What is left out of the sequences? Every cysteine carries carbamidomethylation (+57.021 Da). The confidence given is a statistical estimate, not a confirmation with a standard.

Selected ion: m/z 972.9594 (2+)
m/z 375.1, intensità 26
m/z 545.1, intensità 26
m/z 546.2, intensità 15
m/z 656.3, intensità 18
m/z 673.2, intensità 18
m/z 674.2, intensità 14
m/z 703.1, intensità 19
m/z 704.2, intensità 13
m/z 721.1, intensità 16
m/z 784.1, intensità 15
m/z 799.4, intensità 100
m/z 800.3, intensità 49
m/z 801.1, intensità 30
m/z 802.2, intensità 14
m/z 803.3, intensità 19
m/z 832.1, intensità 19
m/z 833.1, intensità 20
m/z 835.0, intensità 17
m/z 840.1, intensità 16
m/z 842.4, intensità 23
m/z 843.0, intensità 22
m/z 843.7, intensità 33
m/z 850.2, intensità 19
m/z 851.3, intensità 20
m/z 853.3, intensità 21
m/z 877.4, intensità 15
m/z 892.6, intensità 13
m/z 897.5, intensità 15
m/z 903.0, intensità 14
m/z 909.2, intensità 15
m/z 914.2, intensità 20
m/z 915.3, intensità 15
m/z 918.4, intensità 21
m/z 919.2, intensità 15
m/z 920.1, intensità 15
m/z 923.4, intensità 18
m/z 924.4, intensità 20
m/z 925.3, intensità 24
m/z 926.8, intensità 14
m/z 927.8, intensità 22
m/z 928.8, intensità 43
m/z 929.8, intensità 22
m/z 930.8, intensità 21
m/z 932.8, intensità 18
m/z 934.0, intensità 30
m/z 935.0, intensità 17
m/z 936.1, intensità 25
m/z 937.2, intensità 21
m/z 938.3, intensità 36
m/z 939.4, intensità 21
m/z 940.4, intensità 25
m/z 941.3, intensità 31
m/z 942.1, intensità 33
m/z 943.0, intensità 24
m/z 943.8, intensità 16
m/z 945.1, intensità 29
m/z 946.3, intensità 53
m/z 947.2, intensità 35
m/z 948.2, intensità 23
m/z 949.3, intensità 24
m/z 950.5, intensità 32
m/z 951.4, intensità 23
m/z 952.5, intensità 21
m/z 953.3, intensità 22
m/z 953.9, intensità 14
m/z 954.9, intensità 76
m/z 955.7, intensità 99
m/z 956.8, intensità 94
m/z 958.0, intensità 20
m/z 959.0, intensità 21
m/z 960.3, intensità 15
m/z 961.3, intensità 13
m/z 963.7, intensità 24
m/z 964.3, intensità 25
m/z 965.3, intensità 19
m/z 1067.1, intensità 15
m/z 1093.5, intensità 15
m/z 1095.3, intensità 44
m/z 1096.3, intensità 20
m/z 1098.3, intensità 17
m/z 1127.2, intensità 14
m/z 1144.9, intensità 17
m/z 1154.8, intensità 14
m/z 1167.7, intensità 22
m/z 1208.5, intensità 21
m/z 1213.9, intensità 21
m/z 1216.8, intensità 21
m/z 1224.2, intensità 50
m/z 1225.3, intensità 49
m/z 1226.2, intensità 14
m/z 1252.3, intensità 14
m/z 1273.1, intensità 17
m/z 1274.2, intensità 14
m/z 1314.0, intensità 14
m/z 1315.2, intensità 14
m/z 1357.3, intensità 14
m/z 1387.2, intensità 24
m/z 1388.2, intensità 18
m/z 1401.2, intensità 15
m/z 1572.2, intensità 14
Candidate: EMSPLYEMYQQGIDLK (75%) or EMSPLYEMYQQGIDIK (20%)
The sequence fits with Ile and with Leu.
Peak annotations, assuming the first: {"375.1": "y3", "545.1": "y5", "673.2": "y6", "964.3": "y8", "1095.3": "y9", "1224.2": "y10", "799.4": "y13^2", "721.1": "b6", "850.2": "b7", "703.1": "b6-18", "832.1": "b7-18", "963.7": "parent-18^2", "965.3": "y8 iso1", "1096.3": "y9 iso1"}

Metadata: Protein cleavage by trypsin. MS2 fragmentation method: CID. Fragment masses are of low resolution, good to about 0.5 m/z.